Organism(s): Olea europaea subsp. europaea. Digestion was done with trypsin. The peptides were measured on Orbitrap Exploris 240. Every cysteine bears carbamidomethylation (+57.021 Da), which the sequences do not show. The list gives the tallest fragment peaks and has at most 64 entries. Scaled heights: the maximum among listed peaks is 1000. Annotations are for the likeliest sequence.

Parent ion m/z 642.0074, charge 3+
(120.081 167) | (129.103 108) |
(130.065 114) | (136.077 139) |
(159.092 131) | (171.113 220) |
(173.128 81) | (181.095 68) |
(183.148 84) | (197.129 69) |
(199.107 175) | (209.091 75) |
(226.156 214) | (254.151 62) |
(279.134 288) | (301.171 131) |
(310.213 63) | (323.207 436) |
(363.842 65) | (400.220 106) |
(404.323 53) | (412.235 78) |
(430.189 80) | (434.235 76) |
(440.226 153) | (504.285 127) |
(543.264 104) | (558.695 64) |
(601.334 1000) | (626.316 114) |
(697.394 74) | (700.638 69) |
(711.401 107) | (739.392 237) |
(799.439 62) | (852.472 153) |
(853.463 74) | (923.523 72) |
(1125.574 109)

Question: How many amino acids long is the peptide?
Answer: Peptide length = 17 residues.

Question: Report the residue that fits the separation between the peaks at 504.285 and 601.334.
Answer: The separation is 97.049, consistent with proline (P) at residue mass 97.053.

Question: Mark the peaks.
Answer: 279.13: y2 +PY, 504.29: y4 +PK, 601.33: y5 +P, 301.17: y5(2+), 799.44: y7 +PT, 400.22: y7(2+), 310.21: b3 +IPV, 739.39: b6 +GWW, 852.47: b7 +I, 923.52: b8 +A, 1125.57: b10 +SD, 183.15: a2, 711.40: a6, 171.11: int PT-28, 181.10: int PT-18, 197.13: int PV, 199.11: int PT, 226.16: int PK, 254.15: int PVG, 323.21: int PPK, 430.19: int GWW, 440.23: int PVGW, 136.08: Y immonium, 159.09: W immonium

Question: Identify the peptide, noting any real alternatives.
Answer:
  IPVGWWIASDPTPPKPY	confident, 99%